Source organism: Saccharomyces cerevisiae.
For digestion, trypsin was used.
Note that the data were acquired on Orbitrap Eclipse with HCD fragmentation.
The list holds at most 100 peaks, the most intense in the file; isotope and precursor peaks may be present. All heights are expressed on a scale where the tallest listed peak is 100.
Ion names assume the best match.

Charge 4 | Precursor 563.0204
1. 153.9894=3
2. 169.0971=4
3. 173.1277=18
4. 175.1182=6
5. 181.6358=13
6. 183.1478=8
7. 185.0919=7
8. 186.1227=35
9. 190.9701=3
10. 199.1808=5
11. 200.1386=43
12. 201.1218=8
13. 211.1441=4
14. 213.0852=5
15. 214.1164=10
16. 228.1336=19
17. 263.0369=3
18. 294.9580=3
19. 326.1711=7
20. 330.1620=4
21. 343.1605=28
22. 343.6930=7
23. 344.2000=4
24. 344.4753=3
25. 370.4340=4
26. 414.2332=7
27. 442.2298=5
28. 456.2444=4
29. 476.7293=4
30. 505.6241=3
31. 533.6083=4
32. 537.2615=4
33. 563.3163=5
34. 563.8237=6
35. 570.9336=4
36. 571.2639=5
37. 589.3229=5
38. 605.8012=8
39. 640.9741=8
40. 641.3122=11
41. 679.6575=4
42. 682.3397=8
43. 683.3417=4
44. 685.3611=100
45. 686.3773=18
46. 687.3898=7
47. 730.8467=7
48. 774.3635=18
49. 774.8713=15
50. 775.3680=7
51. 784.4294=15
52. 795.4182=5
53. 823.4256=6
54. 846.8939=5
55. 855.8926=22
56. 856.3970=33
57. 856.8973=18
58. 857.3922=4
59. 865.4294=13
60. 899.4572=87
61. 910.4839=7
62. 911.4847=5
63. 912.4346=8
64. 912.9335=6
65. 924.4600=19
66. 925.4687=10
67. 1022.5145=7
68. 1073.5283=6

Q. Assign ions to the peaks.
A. 175.1182 is y1; 589.3229 is y5; 686.3773 is y6; 343.6930 is y6 2+; 823.4256 is y7; 910.4839 is y8; 1073.5283 is y9; 537.2615 is y9 2+; 605.8012 is y10 2+; 730.8467 is y12 2+; 774.3635 is y13 2+; 855.8926 is y14 2+; 570.9336 is y14 3+; 912.4346 is y15 2+; 640.9741 is y16 3+; 214.1164 is b2; 846.8939 is y14-H2O 2+; 186.1227 is a2; 326.1711 is DPL internal; 571.2639 is y14 3+ M+1; 641.3122 is y16 3+ M+1; 774.8713 is y13 2+ M+1; 775.3680 is y13 2+ M+2; 856.3970 is y14 2+ M+1; 856.8973 is y14 2+ M+2; 857.3922 is y14 2+ M+3; 911.4847 is y8 M+1; 912.9335 is y15 2+ M+1

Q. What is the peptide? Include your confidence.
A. NVDPLYSSYHYSHPTLAER (99%)

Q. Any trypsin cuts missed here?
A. Missed cleavages: none.